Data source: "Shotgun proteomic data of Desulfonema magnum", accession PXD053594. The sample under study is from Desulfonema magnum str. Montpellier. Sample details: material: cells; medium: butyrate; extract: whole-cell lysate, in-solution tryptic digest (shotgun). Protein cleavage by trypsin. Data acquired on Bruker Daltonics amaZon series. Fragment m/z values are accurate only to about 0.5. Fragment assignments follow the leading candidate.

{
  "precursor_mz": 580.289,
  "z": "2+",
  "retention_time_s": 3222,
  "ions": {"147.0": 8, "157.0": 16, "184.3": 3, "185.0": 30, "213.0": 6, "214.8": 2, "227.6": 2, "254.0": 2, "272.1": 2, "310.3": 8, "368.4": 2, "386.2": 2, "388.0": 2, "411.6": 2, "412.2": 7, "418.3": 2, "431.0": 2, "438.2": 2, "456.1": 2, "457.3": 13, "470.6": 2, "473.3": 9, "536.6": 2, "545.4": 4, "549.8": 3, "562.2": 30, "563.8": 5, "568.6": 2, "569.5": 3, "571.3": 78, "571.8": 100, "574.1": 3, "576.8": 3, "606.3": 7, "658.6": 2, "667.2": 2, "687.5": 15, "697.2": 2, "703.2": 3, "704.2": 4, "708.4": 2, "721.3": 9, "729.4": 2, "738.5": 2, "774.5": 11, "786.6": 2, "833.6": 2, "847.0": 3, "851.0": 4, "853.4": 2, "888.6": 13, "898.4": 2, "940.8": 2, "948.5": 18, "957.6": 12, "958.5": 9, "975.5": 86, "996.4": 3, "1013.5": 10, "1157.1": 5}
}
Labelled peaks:
| m/z | ion |
|---|---|
| 975.5 | y8 |
| 571.3 | p-H2O^2+ |
| 185.0 | b2 |
| 157.0 | a2 |
| 687.5 | y5 |
| 457.3 | y3 |
| 888.6 | y7 |
| 957.6 | y8-H2O |
| 774.5 | y6 |
| 1013.5 | b9 |
| 958.5 | y8-H2O isotope |
| 473.3 | b5 |
| 147.0 | y1 |
| 310.3 | y2 |
| 703.2 | b7 |
| 996.4 | b9-NH3 |
| 574.1 | b6 |
| 254.0 | b3-H2O |
Best match: AISNSTEFYK, probability 99%
Formula: C52H78N12O18; Calculated monoisotopic mass: 1158.5557 Da; Share of listed intensity explained: 56%; Protein: Phasin domain-containing protein (dnm_047690, A0A975GPD3); Protein positions: 54-63; Observed mass: 1158.563 Da; Order taken from the database: A1-I2